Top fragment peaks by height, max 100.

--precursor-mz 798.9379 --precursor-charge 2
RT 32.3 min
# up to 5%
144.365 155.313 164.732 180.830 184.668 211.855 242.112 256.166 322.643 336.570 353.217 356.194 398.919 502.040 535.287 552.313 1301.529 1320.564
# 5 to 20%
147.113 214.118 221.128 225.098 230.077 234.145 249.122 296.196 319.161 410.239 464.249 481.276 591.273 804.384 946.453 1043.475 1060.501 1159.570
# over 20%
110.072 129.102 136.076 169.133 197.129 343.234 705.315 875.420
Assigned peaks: 147.113 -> y1 +K, 234.145 -> y2 +S, 591.273 -> y5 +DNQ, 705.315 -> y6 +N, 804.384 -> y7 +V, 875.420 -> y8 +A, 946.453 -> y9 +A, 1060.501 -> y10 +N, 1159.570 -> y11 +V, 129.102 -> y1-H2O, 1043.475 -> y10-NH3, 353.217 -> b7-NH3^2+, 552.313 -> b11-H2O^2+, 296.196 -> internal PVV, 356.194 -> internal VNAA, 410.239 -> internal PVVN, 481.276 -> internal PVVNA
Sequences that fit:
1. IKPVVNAAVNDNQSK (99%)
Elemental formula: C68H117N21O23
Monoisotopic mass: 1595.8631 Da
Error: -1.2 ppm
Matched intensity: 46%
Cleavages seen: 9 of 14
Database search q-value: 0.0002
Species: Saccharomyces cerevisiae
Stretches of unproven order: I1-V4, D11-Q13

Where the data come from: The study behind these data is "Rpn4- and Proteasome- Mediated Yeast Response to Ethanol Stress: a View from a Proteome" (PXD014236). Species sampled: Saccharomyces cerevisiae. Experimental condition: medium: YPD. Digested with trypsin. Tandem mass spectra were obtained on Q Exactive HF.